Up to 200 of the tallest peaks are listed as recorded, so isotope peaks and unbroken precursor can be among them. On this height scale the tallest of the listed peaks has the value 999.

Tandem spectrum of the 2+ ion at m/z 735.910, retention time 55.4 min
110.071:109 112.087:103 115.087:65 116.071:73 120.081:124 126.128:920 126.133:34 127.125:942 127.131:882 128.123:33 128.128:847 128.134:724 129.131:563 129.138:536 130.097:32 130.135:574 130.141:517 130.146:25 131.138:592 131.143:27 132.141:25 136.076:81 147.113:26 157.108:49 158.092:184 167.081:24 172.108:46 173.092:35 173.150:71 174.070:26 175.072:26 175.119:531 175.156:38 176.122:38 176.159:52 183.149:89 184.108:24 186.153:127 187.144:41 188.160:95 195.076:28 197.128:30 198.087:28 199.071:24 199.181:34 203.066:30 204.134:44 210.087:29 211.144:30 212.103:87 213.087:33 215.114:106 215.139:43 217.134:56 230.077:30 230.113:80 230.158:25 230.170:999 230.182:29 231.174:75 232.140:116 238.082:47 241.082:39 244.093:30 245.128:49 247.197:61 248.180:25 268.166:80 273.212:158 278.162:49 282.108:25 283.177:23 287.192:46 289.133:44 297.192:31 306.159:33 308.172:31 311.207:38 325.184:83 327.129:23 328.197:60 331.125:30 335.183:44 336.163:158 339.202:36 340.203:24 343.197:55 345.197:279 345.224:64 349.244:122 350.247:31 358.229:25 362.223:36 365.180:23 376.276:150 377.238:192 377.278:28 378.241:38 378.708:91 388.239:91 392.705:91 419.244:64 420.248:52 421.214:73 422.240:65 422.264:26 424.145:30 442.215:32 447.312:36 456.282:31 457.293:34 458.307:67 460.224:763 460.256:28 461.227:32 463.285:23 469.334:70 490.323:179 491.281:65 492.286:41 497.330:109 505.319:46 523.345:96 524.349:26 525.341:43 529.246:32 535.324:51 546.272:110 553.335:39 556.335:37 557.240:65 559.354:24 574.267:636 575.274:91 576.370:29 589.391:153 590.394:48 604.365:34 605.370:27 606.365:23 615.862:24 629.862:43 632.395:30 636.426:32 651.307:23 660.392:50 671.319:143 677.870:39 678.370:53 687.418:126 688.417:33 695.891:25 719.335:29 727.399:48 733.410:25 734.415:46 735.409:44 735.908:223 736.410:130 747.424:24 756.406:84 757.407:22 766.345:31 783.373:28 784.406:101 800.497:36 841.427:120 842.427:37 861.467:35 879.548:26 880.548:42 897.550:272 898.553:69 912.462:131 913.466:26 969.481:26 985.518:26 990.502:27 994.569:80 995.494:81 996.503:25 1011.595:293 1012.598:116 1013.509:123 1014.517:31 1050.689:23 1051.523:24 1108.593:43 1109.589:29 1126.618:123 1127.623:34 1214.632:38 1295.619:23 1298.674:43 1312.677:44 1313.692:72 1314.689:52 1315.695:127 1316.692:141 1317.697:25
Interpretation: (+229.16)-DDNPIGATLIGR
Confidence: firm
Next best: none
Elemental formula: C60[13C]4H108N17[15N]O21
Monoisotopic mass: 1469.8041 Da
Intensity explained: 70%
Backbone bonds with an ion: 11 of 11
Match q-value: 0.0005
Neutral mass: 1469.805 Da
Order taken from the database: none
Interpreted peaks: 175.119 y(1), 232.140 y(2), 345.224 y(3), 458.307 y(4), 559.354 y(5), 687.418 y(7), 800.497 y(8), 897.550 y(9), 1011.595 y(10), 1126.618 y(11), 345.197 b(1), 460.224 b(2), 574.267 b(3), 671.319 b(4), 784.406 b(5), 841.427 b(6), 912.462 b(7), 1013.509 b(8), 157.108 y(1)-H2O, 158.092 y(1)-NH3, 215.114 y(2)-NH3, 328.197 y(3)-NH3, 879.548 y(9)-H2O, 994.569 y(10)-NH3, 442.215 b(2)-H2O, 557.240 b(3)-NH3, 995.494 b(8)-H2O, 546.272 a(3), 756.406 a(5), 985.518 a(8), 727.399 prec-NH3^2, 735.908 prec^2, 173.092 AT internal, 183.149 PI-CO internal, 184.108 NP-CO internal, 187.144 TL-CO internal, 197.128 TL-H2O internal, 211.144 PI internal, 212.103 NP internal, 215.139 TL internal, 230.077 DN internal, 230.113 GAT internal, 268.166 PIG internal, 327.129 DNP internal, 339.202 PIGA internal, 343.197 IGAT internal, 553.335 PIGATL internal, 112.087 imm R-NH3, 230.170 tag ion, 126.128 tag reporter, 126.133 tag reporter, 127.125 tag reporter, 127.131 tag reporter, 128.123 tag reporter, 128.128 tag reporter, 128.134 tag reporter, 129.131 tag reporter, 129.138 tag reporter, 130.135 tag reporter, 130.141 tag reporter, 130.146 tag reporter, 131.138 tag reporter, 131.143 tag reporter, 132.141 tag reporter M+1, 176.122 y(1) M+1, 231.174 tag ion M+1, 461.227 b(2) M+1, 575.274 b(3) M+1, 688.417 y(7) M+1, 736.410 prec^2 M+1, 757.407 a(5) M+1, 842.427 b(6) M+1, 898.553 y(9) M+1, 913.466 b(7) M+1, 996.503 b(8)-H2O M+1, 1012.598 y(10) M+1, 1014.517 b(8) M+1, 1127.623 y(11) M+1

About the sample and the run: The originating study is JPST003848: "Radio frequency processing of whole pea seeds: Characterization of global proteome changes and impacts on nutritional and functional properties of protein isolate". Sampled organism(s): Lathyrus oleraceus subsp. oleraceus. The sample: material: seed protein isolate. Proteins were subjected to digestion with trypsin. Fragmentation by HCD; spectra measured on Q Exactive.